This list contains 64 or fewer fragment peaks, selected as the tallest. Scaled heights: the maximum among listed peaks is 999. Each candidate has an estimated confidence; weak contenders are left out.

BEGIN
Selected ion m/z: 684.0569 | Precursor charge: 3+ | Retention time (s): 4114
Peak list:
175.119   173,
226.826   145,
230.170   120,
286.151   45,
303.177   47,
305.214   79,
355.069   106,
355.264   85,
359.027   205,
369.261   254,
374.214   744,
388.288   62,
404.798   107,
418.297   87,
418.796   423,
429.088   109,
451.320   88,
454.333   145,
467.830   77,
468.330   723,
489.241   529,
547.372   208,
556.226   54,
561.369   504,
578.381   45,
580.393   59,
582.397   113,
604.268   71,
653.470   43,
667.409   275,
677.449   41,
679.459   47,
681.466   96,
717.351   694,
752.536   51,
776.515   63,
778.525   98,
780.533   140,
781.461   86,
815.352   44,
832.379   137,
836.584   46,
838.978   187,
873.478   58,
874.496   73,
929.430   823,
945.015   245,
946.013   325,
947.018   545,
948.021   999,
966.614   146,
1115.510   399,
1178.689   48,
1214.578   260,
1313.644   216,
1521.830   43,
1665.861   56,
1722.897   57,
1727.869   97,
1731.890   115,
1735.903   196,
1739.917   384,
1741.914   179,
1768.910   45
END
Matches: {"(tmtpro)-K(tmtpro)VVWPDLDDAQR": 0.99}
Modified residues: a TMTpro tag on the N-terminus and a TMTpro tag on K1 | Calculated monoisotopic mass: 2049.1504 Da | Explained intensity: 54% | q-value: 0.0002 | Residues whose order the peaks leave open: none
Explained peaks: 175.12 y1; 303.18 y2; 374.21 y3; 489.24 y4; 604.27 y5; 717.35 y6; 832.38 y7; 929.43 y8; 1115.51 y9; 1214.58 y10; 1313.64 y11; 369.26 b1^2; 836.58 b2; 418.80 b2^2; 468.33 b3^2; 561.37 b4^2; 667.41 b6^2; 781.46 b8^2; 838.98 b9^2; 874.50 b10^2; 286.15 y2-17; 815.35 y7-17; 556.23 internal PDLDD; 305.21 whole tag

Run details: The digestion used trypsin. MS instrument: Orbitrap Fusion Lumos.